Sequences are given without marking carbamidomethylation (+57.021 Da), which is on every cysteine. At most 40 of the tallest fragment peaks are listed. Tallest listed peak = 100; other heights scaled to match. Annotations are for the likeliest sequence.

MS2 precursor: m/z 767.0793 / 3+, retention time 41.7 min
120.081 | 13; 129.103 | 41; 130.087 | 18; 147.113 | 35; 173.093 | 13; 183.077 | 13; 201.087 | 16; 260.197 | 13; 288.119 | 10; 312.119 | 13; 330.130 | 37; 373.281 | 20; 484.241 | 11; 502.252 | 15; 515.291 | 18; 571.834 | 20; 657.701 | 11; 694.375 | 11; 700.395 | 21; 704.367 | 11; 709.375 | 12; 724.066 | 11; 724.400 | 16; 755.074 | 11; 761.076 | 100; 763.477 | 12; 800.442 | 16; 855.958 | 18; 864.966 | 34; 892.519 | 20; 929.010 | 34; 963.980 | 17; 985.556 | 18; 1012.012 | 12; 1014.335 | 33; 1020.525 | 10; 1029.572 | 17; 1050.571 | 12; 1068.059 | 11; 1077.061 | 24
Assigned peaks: 147.113 [y1 +K], 260.197 [y2 +L], 373.281 [y3 +L], 763.477 [y6 +KFD], 892.519 [y7 +E], 1029.572 [y8 +H], 515.291 [y8²⁺], 571.834 [y9²⁺ +L], 700.395 [y11²⁺ +KE], 800.442 [y13²⁺ +AE], 864.966 [y14²⁺ +E], 929.010 [y15²⁺ +K], 985.556 [y16²⁺ +L], 724.066 [y18³⁺ +AE], 201.087 [b2 +EA], 330.130 [b3 +E], 704.367 [b12²⁺], 963.980 [b16²⁺], 1020.525 [b17²⁺ +L], 1077.061 [b18²⁺ +L], 129.103 [y1-H2O], 130.087 [y1-NH3], 855.958 [y14-H2O²⁺], 183.077 [b2-H2O], 312.119 [b3-H2O], 1012.012 [b17-NH3²⁺], 1068.059 [b18-H2O²⁺], 173.093 [a2], 761.076 [prec-H2O³⁺], 120.081 [immonium F], 724.400 [y18³⁺ iso1]
Match: EAELKEAEKELHEKFDLLK
Probability correct: 0.99
Mods: none | Error: +2.3 ppm | Bonds covered: 14 of 18 | Protein: Septin-11 (SEPTIN11, Q9NVA2) | Species: Homo sapiens | Order not fixed by the main ion series: A7-E8, K9-E10, K14-D16

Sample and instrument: Material from Homo sapiens was analysed. The sample was digested using trypsin. Fragmentation | HCD.